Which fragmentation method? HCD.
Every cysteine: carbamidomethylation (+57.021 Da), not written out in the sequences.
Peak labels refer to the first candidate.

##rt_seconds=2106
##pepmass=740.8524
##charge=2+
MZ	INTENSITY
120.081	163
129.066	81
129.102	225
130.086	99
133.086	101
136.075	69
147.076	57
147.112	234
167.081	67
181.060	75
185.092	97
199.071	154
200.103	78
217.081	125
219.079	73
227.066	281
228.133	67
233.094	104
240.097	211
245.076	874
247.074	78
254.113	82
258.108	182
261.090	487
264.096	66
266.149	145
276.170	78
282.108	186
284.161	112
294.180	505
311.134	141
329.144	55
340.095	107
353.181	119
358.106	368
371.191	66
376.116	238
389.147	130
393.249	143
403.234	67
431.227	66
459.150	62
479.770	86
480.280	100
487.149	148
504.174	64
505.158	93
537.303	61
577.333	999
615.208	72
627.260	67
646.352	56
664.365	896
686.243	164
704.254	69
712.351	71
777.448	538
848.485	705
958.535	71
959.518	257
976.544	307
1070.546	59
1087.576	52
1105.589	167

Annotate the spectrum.
147.112 (y1), 294.180 (y2), 393.249 (y3), 480.280 (y4), 577.333 (y5), 664.365 (y6), 777.448 (y7), 848.485 (y8), 976.544 (y9), 1105.589 (y10), 245.076 (b2), 376.116 (b3), 505.158 (b4), 704.254 (b6), 129.102 (y1-18), 130.086 (y1-17), 276.170 (y2-18), 646.352 (y6-18), 958.535 (y9-18), 959.518 (y9-17), 479.770 (y9-18^2), 1087.576 (y10-18), 227.066 (b2-18), 358.106 (b3-18), 487.149 (b4-18), 615.208 (b5-18), 686.243 (b6-18), 217.081 (a2), 167.081 (int. SP-18), 185.092 (int. SP), 200.103 (int. QA), 219.079 (int. DM-28), 233.094 (int. ME-28), 240.097 (int. EQ-18), 247.074 (int. DM), 258.108 (int. EQ), 261.090 (int. ME), 266.149 (int. PSV-18), 284.161 (int. PSV), 311.134 (int. EQA-18), 329.144 (int. EQA), 371.191 (int. SPSV), 389.147 (int. MEQ), 431.227 (int. PSVF), 504.174 (int. DMEQ), 120.081 (imm F)

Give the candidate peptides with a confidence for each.
EDMEQALSPSVFK - 0.99

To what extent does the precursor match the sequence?
Calc. m/z 740.8530, error -0.9 ppm.

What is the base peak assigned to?
You are looking at y5 at m/z 577.333, which corresponds to the last 5 residues (PSVFK), charge 1+.